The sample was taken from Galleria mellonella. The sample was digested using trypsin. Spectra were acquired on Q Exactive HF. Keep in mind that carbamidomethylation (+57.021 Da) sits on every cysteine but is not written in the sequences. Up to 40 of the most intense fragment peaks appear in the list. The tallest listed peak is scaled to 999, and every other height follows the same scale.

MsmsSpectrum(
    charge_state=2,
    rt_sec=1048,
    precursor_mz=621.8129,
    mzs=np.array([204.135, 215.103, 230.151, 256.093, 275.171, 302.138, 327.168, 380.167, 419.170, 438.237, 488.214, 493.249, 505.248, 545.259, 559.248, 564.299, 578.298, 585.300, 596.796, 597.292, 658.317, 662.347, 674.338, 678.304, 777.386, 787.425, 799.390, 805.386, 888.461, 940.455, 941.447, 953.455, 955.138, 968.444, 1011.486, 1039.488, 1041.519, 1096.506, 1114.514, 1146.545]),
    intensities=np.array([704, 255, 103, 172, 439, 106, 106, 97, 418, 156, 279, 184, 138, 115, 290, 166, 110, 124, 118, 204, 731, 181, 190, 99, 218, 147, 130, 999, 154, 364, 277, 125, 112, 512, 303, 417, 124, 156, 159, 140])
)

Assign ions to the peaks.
{"204.135": "y2+", "275.171": "y3+", "438.237": "y4+", "488.214": "b4+", "559.248": "b5+", "564.299": "y10++", "585.300": "y5+", "658.317": "b6+", "777.386": "a7+", "805.386": "b7+", "940.455": "a8+", "968.444": "b8+", "1011.486": "a9+", "1039.488": "b9+", "1096.506": "b10+"}

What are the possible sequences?
DRTDAVFYAGK
Estimated probability: 0.99
Next best: nothing close

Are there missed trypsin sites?
Yes; the enzyme missed 1, after R2.

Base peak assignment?
m/z 805.386 represents b7+, namely the first 7 residues (DRTDAVF), charge 1+.